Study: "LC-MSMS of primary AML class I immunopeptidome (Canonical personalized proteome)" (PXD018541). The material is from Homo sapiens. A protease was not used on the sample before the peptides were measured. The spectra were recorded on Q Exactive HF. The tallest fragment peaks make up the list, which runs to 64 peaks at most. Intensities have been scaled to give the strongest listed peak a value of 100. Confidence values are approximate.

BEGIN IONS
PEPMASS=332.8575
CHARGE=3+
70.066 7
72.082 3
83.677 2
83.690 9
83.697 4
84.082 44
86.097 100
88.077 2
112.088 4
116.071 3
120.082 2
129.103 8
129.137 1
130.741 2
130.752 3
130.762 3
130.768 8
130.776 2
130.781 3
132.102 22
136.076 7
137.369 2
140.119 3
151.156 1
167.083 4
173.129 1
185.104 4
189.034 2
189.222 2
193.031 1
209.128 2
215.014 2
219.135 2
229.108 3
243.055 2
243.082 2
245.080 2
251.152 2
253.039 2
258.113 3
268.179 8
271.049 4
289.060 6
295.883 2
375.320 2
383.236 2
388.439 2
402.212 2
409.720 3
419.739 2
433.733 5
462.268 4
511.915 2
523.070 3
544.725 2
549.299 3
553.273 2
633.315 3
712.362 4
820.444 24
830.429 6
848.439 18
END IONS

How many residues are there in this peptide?
Residues: 8.

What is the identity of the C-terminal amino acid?
L/I (leucine or isoleucine).

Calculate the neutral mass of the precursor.
It is 995.551 Da, since (m/z − 1.00728) × 3 gives that value.

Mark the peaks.
y1 +L 132.102
y2 +S 219.135
y4 +RS 462.268
y5 +S 549.299
y6 +Y 712.362
b2-NH3 268.179
b7-NH3 848.439
immonium K-NH3 84.082
immonium L/I 86.097
immonium R-NH3 112.088
immonium Y 136.076

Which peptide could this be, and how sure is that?
KRYSRSSL, secure

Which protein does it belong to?
Transcription factor SPT20 homolog (SUPT20H, Q8NEM7), residues 239 to 246.